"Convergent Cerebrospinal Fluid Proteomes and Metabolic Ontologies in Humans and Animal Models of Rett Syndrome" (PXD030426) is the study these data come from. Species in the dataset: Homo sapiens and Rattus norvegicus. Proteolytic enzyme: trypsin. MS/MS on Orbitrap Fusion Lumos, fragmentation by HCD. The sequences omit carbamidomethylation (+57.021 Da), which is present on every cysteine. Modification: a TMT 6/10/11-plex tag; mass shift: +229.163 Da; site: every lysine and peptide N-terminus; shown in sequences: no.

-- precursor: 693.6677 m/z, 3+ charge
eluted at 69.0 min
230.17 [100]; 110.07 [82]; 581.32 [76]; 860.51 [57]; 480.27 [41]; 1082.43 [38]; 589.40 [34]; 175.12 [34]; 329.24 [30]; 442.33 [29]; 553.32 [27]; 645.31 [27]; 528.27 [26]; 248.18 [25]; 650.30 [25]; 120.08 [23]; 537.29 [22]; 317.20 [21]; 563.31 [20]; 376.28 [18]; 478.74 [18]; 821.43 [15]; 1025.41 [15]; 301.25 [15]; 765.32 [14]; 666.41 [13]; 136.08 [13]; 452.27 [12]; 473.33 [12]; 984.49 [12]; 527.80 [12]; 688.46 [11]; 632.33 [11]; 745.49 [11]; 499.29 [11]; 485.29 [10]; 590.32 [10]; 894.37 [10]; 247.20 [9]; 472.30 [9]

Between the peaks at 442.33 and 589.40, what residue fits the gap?
The distance between the peaks is 147.07, which fits the residue mass of phenylalanine (F), 147.07.

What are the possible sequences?
VIFVGDHGMEDVTCDR [99%]

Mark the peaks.
Imm-H = 110.07, Imm-F = 120.08, y1 = 175.12, cleaved tag = 230.17, a1 = 301.25, b1 = 329.24, b2 = 442.33, b7²⁺ = 499.29, b8²⁺ = 527.80, b3 = 589.40, y5 = 650.30, b4 = 688.46, b5 = 745.49, y6 = 765.32, b6 = 860.51, y7 = 894.37, y8 = 1025.41, y9 = 1082.43

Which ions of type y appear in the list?
y1, y5, y6, y7, y8 and y9.

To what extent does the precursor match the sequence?
Referenced to the computed m/z of 693.6661, the error is +2.3 ppm.

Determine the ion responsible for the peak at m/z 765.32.
That peak, m/z 765.32, is y6: the last 6 residues (DVTCDR), charge 1+.